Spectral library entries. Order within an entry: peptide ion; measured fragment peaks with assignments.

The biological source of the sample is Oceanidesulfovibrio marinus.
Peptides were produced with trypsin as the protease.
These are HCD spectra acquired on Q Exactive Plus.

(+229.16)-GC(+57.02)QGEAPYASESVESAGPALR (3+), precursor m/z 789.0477
110.072 7
159.113 4
175.119 15 "y1"
199.071 4
230.170 8 "tag ion"
233.128 19 "PY-CO internal"
248.180 7
261.123 15 "PY internal"
286.103 8
332.160 16 "APY internal"
376.275 5
381.176 7
401.182 7
416.694 12
419.191 4 "PYAS internal"
456.293 15 "y4"
465.221 10
513.314 34 "y5"
546.754 5
582.272 5
584.351 15 "y6"
671.383 24 "y7"
698.351 9
756.396 8
757.401 13
758.402 100
761.345 25 "b5"
772.340 47
800.426 30 "y8"
804.385 4 "a6"
832.382 66 "b6"
899.494 8 "y9"
975.485 5
986.527 15 "y10"
1084.571 4
1092.498 10 "b8"
1115.567 4 "y11"
1163.533 9 "b9"
1202.600 7 "y12"
1273.646 4 "y13"
Confidence: very strong

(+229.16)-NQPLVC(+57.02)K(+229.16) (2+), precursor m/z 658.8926
110.071 4
164.718 8
164.726 6
164.843 4
173.149 5
176.159 4
221.973 5
221.983 4
230.170 65 "tag ion"
247.196 4
316.216 9 "a1"
344.212 52 "b1"
361.238 12
376.274 20 "y1"
444.275 29 "a2"
471.269 4
472.271 100 "b2"
478.283 7
536.305 43 "y2"
566.842 9
613.388 4
635.374 16 "y3"
649.885 5 "prec-H2O 2+"
650.378 53 "prec-NH3 2+"
654.411 4 "a4"
682.408 15 "b4"
748.457 7 "y4"
753.481 5 "a5"
781.475 22 "b5"
844.514 3
845.510 84 "y5"
941.505 5 "b6"
956.546 7 "y6-NH3"
959.519 7
973.563 8 "y6"
974.579 4
1087.611 12
1158.648 28
1161.659 29
1162.660 31
Confidence: very strong

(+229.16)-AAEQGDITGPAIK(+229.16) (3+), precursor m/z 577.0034
110.072 7
136.076 37
149.045 7
167.055 10
169.097 12
173.092 18
175.119 22
221.084 13
226.118 8 "GPA internal"
230.170 27 "tag ion"
239.094 32
242.150 12
248.180 7
285.009 21
299.061 27
301.207 8 "b1"
329.227 19 "y4 2+"
355.069 100
376.275 59 "y1"
415.036 10
418.995 10
425.236 9
448.275 20
478.771 8
489.359 26 "y2"
501.287 13 "b3"
523.344 10
560.396 15 "y3"
561.359 8
584.811 11
585.312 12
610.375 20
617.312 9
657.449 25 "y4"
714.471 17 "y5"
739.417 20
792.445 8
801.393 47 "b6"
815.519 9 "y6"
994.535 7
Confidence: very strong

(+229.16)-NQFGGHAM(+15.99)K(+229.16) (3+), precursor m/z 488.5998
110.072 100 "immonium H"
120.081 12 "immonium F"
133.043 9
158.092 11
167.055 9
167.093 12
175.119 47
185.129 10
212.066 8
220.950 13
229.093 17
230.170 33 "tag ion"
312.130 9
334.208 12 "y4-CH4SO 2+"
344.212 8 "b1"
366.208 11 "y4 2+"
376.275 36 "y1"
400.985 34
418.995 61
421.727 71
435.724 54 "b6 2+"
456.239 10
459.312 58 "y2-CH4SO"
461.263 9
467.266 83 "prec-CH4SO 3+"
471.242 16 "b7 2+"
472.270 16 "b2"
479.202 19
523.311 18 "y2"
530.349 65 "y3-CH4SO"
533.304 28
592.286 10
594.348 17 "y3"
614.297 24
621.832 11
645.377 36
676.359 19 "b4"
688.326 8
733.383 60 "b5"
747.436 10
Confidence: very strong